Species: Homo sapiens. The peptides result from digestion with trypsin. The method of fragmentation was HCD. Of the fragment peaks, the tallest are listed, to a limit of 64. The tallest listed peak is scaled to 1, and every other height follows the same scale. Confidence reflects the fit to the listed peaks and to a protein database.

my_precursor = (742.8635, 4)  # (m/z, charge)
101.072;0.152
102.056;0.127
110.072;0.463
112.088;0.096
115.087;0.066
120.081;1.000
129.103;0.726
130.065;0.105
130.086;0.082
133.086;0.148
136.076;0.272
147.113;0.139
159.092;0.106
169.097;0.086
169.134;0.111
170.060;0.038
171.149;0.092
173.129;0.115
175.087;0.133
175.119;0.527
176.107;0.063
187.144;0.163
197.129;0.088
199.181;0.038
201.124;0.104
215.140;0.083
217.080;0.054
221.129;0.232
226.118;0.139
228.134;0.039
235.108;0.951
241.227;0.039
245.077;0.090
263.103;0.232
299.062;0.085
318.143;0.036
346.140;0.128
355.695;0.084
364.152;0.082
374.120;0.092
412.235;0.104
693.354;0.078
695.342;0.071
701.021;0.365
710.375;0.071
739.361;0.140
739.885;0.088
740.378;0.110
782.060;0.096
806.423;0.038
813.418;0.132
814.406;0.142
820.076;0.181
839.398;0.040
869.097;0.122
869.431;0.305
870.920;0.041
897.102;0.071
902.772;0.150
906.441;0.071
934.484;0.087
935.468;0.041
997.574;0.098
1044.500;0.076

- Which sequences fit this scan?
  DFTFNKDGFRDFPAMVQELHQGGRR
Confidence: 0.99
Alternatives: none in contention

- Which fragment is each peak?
  Imm-Q (101.072) | Imm-E (102.056) | Imm-H (110.072) | Imm-R-NH3 (112.088) | Imm-F (120.081) | y3^3 (130.086) | int. PA (169.097) | y1 (175.119) | int. VQ (228.134) | a2 (235.108) | b2 (263.103) | b3-H2O (346.140) | y6^2 (355.695) | b3 (364.152) | y7^2 (412.235) | y6-NH3 (693.354) | y18^3 (701.021) | y6 (710.375) | y19^3 (739.361) | y13^2 (739.885) | y20^3 (782.060) | y7-NH3 (806.423) | y14^2 (813.418) | y21^3 (820.076) | y22^3 (869.097) | y22^3 13C (869.431) | y15^2 (870.920) | y23^3 (902.772) | y8-H2O (934.484) | y8-NH3 (935.468)